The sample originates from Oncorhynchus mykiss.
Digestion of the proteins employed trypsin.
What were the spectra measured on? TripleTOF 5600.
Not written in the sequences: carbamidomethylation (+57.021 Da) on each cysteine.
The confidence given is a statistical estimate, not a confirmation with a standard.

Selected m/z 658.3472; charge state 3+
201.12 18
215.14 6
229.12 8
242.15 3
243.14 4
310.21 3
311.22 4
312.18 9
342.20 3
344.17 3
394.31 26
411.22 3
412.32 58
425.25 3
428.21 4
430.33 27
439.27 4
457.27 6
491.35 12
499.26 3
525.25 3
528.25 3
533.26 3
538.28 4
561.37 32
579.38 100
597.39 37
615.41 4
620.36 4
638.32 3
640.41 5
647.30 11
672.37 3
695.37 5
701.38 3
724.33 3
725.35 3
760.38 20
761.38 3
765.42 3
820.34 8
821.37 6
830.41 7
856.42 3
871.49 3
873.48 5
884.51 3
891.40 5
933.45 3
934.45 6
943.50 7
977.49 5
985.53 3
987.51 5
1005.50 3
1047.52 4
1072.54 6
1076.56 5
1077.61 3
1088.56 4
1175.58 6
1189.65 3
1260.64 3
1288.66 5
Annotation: y5 at 533.26 | y6 at 647.30 | y7 at 760.38 | y8 at 873.48 | y9 at 987.51 | y10 at 1088.56 | b2 at 215.14 | b4 at 457.27 | b3-H2O at 310.21
Sequences that fit: {"ITIELESVTNLLNEAEGK": "90%"}
Molecular formula: C85H145N21O32
Calculated monoisotopic mass: 1972.0365 Da
Mass error: -8.4 ppm
Bonds covered: 8 of 17
Residues whose order the peaks leave open: I1-T2, I3-E4, L5-V8, E14-K18